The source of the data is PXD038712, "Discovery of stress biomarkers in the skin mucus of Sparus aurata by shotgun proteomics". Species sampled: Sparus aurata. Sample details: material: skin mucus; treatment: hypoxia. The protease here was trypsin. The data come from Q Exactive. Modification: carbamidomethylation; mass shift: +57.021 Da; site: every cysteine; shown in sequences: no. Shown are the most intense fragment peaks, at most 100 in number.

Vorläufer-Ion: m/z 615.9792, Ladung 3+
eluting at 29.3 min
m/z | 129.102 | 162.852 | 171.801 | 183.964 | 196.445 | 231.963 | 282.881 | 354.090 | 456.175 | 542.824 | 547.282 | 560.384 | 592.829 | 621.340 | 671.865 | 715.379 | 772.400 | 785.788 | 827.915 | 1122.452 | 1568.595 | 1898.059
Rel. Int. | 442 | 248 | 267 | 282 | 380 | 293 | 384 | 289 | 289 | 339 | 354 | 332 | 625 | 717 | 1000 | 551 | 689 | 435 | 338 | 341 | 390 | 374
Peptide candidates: {"SSQNSTGPPAASRPVFSR": "fairly high, 90%"}
Modified residues: none | Elemental formula: C77H124N26O27 | Calculated monoisotopic mass: 1844.9129 Da | Precursor mass error: +1.5 ppm | Bond coverage: 5 of 17 | Species: Sparus aurata | Neutral mass: 1844.916 Da | Order not shown by the fragments: S1-Q3, P8-R18
Matched peaks: 592.829 y(11)^2+; 621.340 y(12)^2+; 671.865 y(13)^2+; 715.379 y(14)^2+; 772.400 y(15)^2+; 827.915 y(16)-17^2+